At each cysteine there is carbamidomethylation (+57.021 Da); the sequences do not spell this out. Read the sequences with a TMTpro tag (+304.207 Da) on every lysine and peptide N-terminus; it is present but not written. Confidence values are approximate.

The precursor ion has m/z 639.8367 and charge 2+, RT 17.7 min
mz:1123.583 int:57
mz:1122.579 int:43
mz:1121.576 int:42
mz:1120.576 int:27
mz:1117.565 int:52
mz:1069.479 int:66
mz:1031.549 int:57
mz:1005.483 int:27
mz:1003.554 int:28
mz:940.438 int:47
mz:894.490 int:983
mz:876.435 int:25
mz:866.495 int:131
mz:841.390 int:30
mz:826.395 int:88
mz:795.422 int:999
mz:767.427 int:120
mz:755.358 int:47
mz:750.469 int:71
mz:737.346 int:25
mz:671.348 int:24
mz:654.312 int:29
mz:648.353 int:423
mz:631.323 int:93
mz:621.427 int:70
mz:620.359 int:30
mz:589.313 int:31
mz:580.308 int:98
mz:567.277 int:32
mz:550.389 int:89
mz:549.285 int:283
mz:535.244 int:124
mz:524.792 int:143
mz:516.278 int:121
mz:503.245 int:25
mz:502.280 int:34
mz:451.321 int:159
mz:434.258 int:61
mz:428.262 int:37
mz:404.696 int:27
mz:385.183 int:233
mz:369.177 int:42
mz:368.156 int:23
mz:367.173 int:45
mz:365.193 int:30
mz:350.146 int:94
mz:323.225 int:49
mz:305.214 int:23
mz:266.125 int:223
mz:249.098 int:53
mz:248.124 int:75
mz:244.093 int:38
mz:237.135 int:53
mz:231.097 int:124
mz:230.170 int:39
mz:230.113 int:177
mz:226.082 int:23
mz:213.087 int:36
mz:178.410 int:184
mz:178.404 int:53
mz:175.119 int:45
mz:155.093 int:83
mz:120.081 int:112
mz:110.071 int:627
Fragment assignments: imm(H) = 110.071 | imm(F) = 120.081 | y2-H2O = 230.113 | y2-NH3 = 231.097 | internal VH = 237.135 | y2 = 248.124 | internal HQ = 266.125 | tag ion = 305.214 | internal VHQ = 365.193 | y3-H2O = 367.173 | y3-NH3 = 368.156 | y3 = 385.183 | b1 = 434.258 | b6++ = 516.278 | b2 = 549.285 | b7++ = 580.308 | a3 = 620.359 | y5 = 631.323 | b3 = 648.353 | a4 = 767.427 | b4 = 795.422 | a5 = 866.495 | b5 = 894.490 | a6 = 1003.554 | b6 = 1031.549
Possible peptides: {"EDVFVHQT": 0.99}
Modified residues: only the fixed ones; Monoisotopic mass: 1277.6577 Da; Intensity explained: 70%; Backbone bonds with an ion: 7 of 7; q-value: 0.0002; Peptide ends: one end was not made by the enzyme; Stretches of unproven order: none

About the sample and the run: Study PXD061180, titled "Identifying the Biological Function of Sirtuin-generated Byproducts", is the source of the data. The biological source of the sample is Homo sapiens. Experimental condition: strain: HCT116; material: cell lysate; extract: soluble fraction after 48-58 °C heat gradient; multiplexed treatments: water control, O-acetyl-ADP-ribose, ADP-ribose, nicotinamide, NAD, AMP (1 mM each). For digestion, trypsin was used. Fragmentation by HCD; spectra measured on Orbitrap Fusion Lumos.